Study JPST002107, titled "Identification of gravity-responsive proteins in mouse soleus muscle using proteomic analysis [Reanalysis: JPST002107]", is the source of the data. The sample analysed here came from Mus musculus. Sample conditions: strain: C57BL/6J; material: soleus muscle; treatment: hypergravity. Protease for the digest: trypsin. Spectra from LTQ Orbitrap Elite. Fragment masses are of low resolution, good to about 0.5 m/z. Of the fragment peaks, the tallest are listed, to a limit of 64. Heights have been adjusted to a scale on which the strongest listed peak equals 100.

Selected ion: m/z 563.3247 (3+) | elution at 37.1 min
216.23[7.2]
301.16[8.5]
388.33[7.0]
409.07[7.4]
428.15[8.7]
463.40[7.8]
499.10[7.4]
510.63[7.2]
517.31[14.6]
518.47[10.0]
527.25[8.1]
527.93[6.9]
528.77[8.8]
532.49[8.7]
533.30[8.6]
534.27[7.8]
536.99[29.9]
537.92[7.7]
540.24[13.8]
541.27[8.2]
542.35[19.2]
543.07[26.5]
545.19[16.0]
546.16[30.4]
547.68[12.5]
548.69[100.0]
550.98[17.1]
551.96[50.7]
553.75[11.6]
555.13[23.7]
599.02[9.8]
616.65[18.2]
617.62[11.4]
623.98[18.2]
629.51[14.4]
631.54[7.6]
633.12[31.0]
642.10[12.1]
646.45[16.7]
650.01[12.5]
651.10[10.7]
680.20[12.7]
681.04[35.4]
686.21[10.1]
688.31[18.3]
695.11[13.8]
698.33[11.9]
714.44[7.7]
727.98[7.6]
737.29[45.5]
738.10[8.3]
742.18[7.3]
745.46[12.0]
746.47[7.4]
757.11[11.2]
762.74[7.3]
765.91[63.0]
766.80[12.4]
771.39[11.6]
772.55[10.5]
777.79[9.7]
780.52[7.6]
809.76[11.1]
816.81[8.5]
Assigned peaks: 216.23: b2 | 301.16: a3 | 388.33: y3 | 463.40: b10-H2O++ | 517.31: y4 | 527.93: b11-H2O++ | 536.99: b11++ | 623.98: y12++ | 714.44: b7 | 727.98: y14-H2O++ | 737.29: y14++ | 745.46: y6 | 746.47: y6 isotope | 765.91: y15++ | 771.39: b8 or b15++
Putative peptide: [Carbamidomethyl]-TGLIKGSGTAEVELKK
Confidence: 0.75